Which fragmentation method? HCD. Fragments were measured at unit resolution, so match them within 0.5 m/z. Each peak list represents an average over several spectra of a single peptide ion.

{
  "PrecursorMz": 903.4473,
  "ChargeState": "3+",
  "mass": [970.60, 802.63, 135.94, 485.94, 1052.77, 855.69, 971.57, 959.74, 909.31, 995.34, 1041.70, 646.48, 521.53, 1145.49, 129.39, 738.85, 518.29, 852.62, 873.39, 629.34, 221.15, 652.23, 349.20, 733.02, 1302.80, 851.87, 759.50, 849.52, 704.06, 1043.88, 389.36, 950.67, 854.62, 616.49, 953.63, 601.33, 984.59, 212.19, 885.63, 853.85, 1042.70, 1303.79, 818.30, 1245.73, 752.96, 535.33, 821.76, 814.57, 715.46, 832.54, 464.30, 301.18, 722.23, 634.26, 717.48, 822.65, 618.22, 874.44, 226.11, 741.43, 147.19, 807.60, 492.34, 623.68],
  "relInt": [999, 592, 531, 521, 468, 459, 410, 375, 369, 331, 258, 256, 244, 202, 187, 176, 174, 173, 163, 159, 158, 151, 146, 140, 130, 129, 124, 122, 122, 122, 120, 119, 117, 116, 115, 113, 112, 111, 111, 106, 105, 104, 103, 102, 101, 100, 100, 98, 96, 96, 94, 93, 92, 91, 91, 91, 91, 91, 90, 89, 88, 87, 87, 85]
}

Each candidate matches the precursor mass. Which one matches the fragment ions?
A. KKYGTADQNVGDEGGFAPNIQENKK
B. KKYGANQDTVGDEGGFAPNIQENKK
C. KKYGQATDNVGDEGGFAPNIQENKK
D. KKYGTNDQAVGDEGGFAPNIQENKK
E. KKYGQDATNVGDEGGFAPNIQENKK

E - KKYGQDATNVGDEGGFAPNIQENKK. Number of matched b and y ions: 20 for A, 20 for B, 21 for C, 20 for D and 23 for E.

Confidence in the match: confident
Assigned peaks:
m/z 129.39: b2 2+
m/z 147.19: y1
m/z 389.36: y3
m/z 485.94: y8 2+
m/z 518.29: y4
m/z 521.53: y9 2+
m/z 646.48: y5
m/z 652.23: y12 2+
m/z 704.06: b13 2+
m/z 759.50: y6
m/z 802.63: y15 2+
m/z 818.30: y23 3+
m/z 851.87: y16 2+
m/z 909.31: y17 2+
m/z 950.67: y18-H2O 2+
m/z 953.63: y8-NH3
m/z 959.74: y18 2+
m/z 970.60: y8
m/z 971.57: y8 isotope
m/z 995.34: y19 2+
m/z 1041.70: y9
m/z 1042.70: y9 isotope
m/z 1052.77: y20 2+
m/z 1245.73: y11
m/z 1302.80: y12
m/z 1303.79: y12 isotope